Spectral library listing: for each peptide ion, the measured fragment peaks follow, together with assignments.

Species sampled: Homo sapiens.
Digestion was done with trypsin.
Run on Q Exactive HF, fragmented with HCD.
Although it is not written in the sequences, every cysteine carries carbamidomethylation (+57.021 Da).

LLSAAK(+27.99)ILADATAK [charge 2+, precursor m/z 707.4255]
101.071|19
110.072|25
112.076|20
120.081|76
129.102|49 <y_1-18>
130.087|19 <y_1-17>
131.082|14
134.082|26
136.076|37
143.119|25
147.114|43 <y_1>
159.075|17
169.135|24
173.129|15
175.119|31
197.129|24
199.181|100 <a_2>
201.124|18 <y_2-17>
215.140|14
219.176|15
226.119|16
227.177|59 <b_2>
228.135|30 <internal AK(+27.99)>
230.113|29 <internal SAA>
233.165|23
281.151|23
291.172|14
296.197|16 <b_3-18>
309.147|18
314.209|22 <b_3>
341.218|19 <internal AK(+27.99)I>
343.203|14
367.231|14 <b_4-18>
386.203|27 <internal SAAK(+27.99)>
390.233|30 <y_4>
481.276|18
499.286|22
505.256|32 <y_5>
576.302|57 <y_6>
594.361|17 <b_6-18>
608.309|25
612.367|23 <b_6>
689.381|82 <y_7>
697.393|16
802.472|77 <y_8>
827.457|37
836.440|14
860.477|15
861.476|17
940.522|20
941.497|15
958.558|42 <y_9>
959.548|24
992.541|21
993.569|15
998.534|17
1006.578|14 <b_10-18>
1029.610|42 <y_10>
1030.579|25
1100.631|26 <y_11>
1101.606|18
1105.664|23
1187.686|72 <y_12>
1188.648|38
Assignment confidence: 0.90